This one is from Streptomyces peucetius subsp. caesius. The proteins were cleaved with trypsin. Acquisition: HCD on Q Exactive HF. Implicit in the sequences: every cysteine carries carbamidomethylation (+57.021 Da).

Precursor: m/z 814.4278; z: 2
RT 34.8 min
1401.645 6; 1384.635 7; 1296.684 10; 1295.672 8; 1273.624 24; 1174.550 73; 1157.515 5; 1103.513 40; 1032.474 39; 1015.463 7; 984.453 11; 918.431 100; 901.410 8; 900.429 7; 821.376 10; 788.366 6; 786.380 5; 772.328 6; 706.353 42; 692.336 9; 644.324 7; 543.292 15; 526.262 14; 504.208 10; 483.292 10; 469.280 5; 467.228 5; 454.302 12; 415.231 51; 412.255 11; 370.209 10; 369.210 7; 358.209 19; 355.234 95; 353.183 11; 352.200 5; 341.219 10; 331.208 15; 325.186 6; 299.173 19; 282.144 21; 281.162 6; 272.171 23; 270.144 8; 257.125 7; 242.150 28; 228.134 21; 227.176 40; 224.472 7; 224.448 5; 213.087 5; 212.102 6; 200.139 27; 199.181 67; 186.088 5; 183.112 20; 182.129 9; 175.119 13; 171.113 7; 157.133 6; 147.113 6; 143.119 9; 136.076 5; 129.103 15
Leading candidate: LIQVAANPDYQGPNK - 0.99
Modifications: none | Cleavages seen: 12 of 14 | Order taken from the database: P13-N14
Interpreted peaks: 147.11 y1 +K | 358.21 y3 +PN | 415.23 y4 +G | 543.29 y5 +Q | 706.35 y6 +Y | 821.38 y7 +D | 918.43 y8 +P | 1032.47 y9 +N | 1103.51 y10 +A | 1174.55 y11 +A | 1273.62 y12 +V | 227.18 b2 +LI | 355.23 b3 +Q | 454.30 b4 +V | 129.10 y1-H2O | 526.26 y5-NH3 | 900.43 y8-H2O | 901.41 y8-NH3 | 1157.52 y11-NH3 | 692.34 y13-H2O(2+) | 199.18 a2 | 143.12 int(VA-CO) | 171.11 int(VA) | 186.09 int(AN) | 200.14 int(QV-CO) | 212.10 int(NP) | 213.09 int(PD) | 228.13 int(QV) | 242.15 int(IQ) | 257.13 int(AAN) | 299.17 int(QVA) | 341.22 int(IQV) | 370.21 int(QVAA) | 412.26 int(IQVA) | 504.21 int(PDYQ) | 136.08 immonium Y